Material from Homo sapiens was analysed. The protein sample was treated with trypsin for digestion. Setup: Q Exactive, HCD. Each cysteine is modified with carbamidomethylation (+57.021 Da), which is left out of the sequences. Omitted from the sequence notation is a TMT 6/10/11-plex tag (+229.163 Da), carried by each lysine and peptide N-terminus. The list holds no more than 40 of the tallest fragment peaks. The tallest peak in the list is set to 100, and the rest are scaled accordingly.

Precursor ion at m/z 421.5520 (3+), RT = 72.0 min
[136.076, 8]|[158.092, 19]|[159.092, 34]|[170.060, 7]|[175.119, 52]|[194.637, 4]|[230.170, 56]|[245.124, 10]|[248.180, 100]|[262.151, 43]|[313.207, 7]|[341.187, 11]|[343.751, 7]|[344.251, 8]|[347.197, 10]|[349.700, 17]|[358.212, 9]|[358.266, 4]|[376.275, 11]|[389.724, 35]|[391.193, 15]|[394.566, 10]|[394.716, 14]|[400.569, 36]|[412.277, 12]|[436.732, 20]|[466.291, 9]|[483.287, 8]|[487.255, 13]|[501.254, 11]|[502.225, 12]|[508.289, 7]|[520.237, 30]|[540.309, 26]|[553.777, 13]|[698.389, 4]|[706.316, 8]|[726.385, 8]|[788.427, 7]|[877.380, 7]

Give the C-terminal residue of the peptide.
R, that is, arginine.

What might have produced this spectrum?
#1 RNGWEESR (secure, 99%)

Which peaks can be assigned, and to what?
[(158.092, "y1-NH3"), (159.092, "Imm-W"), (175.119, "y1"), (230.170, "cleaved tag"), (245.124, "y2-NH3"), (262.151, "y2"), (391.193, "y3"), (436.732, "b5(2+)"), (483.287, "b2-NH3"), (501.254, "b6(2+)"), (502.225, "y4-H2O"), (520.237, "y4"), (540.309, "b3-NH3"), (706.316, "y5"), (726.385, "b4-NH3"), (877.380, "y7")]